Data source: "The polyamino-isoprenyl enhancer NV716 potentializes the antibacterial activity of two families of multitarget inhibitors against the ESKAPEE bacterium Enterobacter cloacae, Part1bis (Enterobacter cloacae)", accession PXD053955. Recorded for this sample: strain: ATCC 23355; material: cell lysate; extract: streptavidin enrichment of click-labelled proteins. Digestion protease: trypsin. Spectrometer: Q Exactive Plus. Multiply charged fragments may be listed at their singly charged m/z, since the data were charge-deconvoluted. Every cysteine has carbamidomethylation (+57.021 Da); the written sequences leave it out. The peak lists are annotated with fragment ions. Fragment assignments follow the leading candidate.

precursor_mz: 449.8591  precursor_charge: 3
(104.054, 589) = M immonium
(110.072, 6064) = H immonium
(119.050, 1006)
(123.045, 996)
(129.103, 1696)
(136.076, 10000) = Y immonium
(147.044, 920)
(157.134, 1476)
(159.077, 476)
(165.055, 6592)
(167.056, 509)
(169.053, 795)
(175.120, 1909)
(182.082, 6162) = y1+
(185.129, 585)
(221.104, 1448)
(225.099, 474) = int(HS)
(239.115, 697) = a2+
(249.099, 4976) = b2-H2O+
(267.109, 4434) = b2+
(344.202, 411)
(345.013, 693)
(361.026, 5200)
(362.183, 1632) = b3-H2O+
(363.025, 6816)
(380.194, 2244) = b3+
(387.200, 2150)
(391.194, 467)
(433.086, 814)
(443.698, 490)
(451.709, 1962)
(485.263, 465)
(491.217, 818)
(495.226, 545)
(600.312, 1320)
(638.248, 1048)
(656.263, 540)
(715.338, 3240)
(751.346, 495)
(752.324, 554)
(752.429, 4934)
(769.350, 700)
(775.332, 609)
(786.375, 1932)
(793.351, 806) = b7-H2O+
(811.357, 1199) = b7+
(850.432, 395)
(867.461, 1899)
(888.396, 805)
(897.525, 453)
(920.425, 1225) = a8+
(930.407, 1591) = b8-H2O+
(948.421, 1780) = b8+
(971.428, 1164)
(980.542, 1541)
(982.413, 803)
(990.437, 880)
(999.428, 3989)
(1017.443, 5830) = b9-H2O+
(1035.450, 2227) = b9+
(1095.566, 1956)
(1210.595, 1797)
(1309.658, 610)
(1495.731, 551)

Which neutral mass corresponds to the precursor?
Applying (m/z − 1.00728) × 3 yields 1346.555 Da.

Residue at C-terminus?
Tyrosine, Y.

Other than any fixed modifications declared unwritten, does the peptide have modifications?
No, none to report.

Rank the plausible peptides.
EHIESNTHSMY
Match confidence: very strong
Next best: none in contention

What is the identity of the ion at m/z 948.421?
m/z 948.421 is b8+: the first 8 residues (EHIESNTH), charge 1+.

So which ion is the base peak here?
Peak m/z 136.076 -> Y immonium: the immonium ion of tyrosine.